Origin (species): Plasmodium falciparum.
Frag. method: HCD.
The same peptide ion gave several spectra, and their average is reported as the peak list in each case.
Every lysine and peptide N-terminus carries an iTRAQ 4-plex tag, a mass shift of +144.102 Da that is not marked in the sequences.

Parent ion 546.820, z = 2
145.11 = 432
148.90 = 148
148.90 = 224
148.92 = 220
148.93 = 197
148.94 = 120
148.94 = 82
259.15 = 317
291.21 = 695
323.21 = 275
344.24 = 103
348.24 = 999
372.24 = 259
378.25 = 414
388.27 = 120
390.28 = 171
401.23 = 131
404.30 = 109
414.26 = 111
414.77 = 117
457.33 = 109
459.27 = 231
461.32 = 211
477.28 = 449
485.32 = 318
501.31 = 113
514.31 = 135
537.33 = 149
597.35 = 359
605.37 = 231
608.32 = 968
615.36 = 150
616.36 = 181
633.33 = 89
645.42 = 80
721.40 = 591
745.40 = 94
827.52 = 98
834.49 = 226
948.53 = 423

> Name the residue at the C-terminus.
K, that is, lysine.

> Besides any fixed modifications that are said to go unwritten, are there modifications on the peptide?
No, none to report.

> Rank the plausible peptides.
NILMEGK
Conf.: 0.99
Lower-ranked matches: none in contention

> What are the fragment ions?
intact tag 145.11
b1 259.15
y1 291.21
a2 344.24
y2 348.24
b2 372.24
a3 457.33
y3-H2O 459.27
y3 477.28
b3 485.32
y4 608.32
b4 616.36
y5 721.40
b5 745.40
y6 834.49

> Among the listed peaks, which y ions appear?
y1, y2, y3, y4, y5 and y6.